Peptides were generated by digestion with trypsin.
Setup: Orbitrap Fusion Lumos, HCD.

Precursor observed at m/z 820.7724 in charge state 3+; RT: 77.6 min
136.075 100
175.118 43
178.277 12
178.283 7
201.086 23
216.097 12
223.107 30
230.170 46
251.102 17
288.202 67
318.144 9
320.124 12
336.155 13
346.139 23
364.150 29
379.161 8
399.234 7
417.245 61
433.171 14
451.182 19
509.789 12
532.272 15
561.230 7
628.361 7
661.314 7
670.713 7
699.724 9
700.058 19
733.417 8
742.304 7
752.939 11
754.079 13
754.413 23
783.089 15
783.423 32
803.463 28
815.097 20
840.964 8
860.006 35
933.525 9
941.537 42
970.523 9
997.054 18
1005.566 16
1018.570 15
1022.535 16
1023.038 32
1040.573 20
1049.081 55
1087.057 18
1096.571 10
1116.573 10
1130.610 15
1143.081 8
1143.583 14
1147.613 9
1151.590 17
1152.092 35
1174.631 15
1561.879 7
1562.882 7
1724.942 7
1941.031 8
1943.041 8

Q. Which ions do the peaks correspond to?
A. 175.118: y1, 288.202: y2, 417.245: y3, 532.272: y4, 661.314: y5, 1018.570: y6, 509.789: y6^2+, 1147.613: y7, 752.939: y8^2+, 803.463: y9^2+, 860.006: y10^2+, 941.537: y11^2+, 1005.566: y12^2+, 1049.081: y13^2+, 699.724: y13^3+, 1130.610: y14^2+, 754.079: y14^3+, 783.089: y15^3+, 201.086: b2, 364.150: b3, 451.182: b4, 742.304: b6, 1022.535: b13^2+, 1087.057: b14^2+, 399.234: y3-H2O, 997.054: y12-NH3^2+, 1040.573: y13-NH3^2+, 346.139: b3-H2O, 433.171: b4-H2O, 561.230: b5-H2O, 336.155: a3, 815.097: precursor-NH3^3+, 216.097: int SQ, 223.107: int SY-CO, 251.102: int SY, 379.161: int YSQ, 136.075: Y immonium, 230.170: tag ion, 700.058: y13^3+ isotope, 754.413: y14^3+ isotope, 783.423: y15^3+ isotope, 1023.038: b13^2+ isotope

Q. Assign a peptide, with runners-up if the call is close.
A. (+42.01)-ASYSQYLTK(+229.16)EK(+229.16)EDELR
Est. probability: 99%